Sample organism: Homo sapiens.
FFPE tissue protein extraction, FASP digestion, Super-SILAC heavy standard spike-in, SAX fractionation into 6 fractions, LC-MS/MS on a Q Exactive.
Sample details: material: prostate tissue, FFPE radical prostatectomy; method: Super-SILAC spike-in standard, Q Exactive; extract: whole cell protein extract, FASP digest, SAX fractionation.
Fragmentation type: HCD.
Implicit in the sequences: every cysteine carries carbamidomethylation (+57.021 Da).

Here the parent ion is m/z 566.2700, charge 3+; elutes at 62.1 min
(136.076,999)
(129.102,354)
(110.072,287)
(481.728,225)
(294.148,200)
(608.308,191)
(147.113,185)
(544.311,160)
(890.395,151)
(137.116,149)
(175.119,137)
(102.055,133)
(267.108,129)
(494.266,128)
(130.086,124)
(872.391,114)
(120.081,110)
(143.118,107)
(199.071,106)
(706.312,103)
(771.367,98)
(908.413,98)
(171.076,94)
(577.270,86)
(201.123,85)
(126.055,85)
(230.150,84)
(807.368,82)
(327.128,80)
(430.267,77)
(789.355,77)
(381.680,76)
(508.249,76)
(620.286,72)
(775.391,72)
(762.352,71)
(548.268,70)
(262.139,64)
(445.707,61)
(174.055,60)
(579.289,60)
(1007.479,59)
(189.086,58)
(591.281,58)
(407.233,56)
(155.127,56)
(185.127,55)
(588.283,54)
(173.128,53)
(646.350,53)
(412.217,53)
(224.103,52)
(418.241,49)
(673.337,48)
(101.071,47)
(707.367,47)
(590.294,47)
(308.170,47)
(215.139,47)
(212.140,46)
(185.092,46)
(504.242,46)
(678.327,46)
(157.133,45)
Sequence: ESAGIHETTYNSIM[Oxidation]K [90%]
Modified residues: oxidation on M14 | Formula: C71H113N19O27S | Calculated monoisotopic mass: 1695.7774 Da | Precursor mass error: +6.3 ppm | Intensity explained: 61% | Cleavages seen: 7 of 14 | Precursor neutral mass: 1695.788 Da | Residues the ladder does not order: E1-I5, H6-T9
Peak assignments: a1 at 102.055, imm H at 110.072, y1-18 at 129.102, y1-17 at 130.086, imm Y at 136.076, y1 at 147.113, int. SI-28 at 173.128, a2 at 189.086, b2-18 at 199.071, int. SI at 201.123, y2-64 at 230.150, int. HE at 267.108, y2 at 294.148, int. GIH at 308.170, b4-18 at 327.128, y3 at 407.233, y4-64 at 430.267, y4 at 494.266, y5-64 at 544.311, b6-18 at 577.270, y5-18 at 590.294, y5-17 at 591.281, y5 at 608.308, y10(2+) at 620.286, b7-18 at 706.312, y6-64 at 707.367, y6 at 771.367, b8-18 at 807.368, b9-18 at 908.413